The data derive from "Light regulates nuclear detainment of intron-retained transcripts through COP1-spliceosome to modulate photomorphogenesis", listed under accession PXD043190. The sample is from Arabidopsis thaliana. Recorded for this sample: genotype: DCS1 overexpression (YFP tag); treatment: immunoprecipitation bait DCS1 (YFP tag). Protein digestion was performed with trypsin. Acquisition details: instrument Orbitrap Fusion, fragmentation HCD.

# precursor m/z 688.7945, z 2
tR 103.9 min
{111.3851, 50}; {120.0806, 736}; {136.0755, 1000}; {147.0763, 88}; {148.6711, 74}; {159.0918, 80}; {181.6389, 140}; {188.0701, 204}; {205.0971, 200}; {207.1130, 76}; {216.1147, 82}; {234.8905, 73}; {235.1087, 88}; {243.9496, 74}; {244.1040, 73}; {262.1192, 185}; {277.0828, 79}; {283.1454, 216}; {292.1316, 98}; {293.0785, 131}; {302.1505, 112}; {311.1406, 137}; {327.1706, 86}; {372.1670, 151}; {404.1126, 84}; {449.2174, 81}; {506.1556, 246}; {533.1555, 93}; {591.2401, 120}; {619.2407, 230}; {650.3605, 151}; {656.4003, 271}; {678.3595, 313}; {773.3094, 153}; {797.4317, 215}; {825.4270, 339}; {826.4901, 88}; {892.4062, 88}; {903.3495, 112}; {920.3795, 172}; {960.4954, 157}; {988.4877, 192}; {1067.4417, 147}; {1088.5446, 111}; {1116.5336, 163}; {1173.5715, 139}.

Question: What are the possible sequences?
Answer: M(+15.99)ENDLPGFFYAG, probability 0.99

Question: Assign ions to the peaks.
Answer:
- 147.08: y2
- 277.08: b2
- 506.16: b4
- 619.24: b5
- 773.31: b7
- 920.38: b8
- 1067.44: b9
- 903.35: b8-NH3
- 591.24: a5
- 302.15: PGF internal
- 449.22: PGFF internal
- 120.08: imm. F
- 136.08: imm. Y

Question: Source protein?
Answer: Protoporphyrinogen oxidase 2, chloroplastic/mitochondrial (PPOX2, Q8S9J1), residues 458 to 469 (not unique: other genes encoding it, 3).